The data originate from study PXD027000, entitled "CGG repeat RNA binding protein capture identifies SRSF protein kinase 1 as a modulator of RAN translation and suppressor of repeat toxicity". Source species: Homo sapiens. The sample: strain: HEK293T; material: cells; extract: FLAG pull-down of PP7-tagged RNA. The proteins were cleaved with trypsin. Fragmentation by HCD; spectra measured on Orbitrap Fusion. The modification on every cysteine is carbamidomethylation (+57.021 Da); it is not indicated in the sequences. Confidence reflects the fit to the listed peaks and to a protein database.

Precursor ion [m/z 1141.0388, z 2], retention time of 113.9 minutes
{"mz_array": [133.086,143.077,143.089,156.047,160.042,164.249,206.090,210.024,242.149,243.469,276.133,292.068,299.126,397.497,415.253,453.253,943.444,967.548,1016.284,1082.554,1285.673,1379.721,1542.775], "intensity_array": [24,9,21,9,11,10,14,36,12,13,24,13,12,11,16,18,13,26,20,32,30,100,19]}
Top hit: FQSDSSSYPTVDSNSLLGQSR[Label:13C(6)]
P(correct): 90%
Modifications: a heavy SILAC label on R21; Calculated mass: 2280.0602 Da; Mass error: +1.3 ppm; Bonds covered: 5 of 20; Protein match: Serine/arginine repetitive matrix protein 2 (SRRM2, Q9UQ35); Protein positions: 1138-1158; Precursor neutral mass: 2280.063 Da
Labelled peaks:
453.25: y4
1082.55: y10
1379.72: y13
1542.78: y14
276.13: b2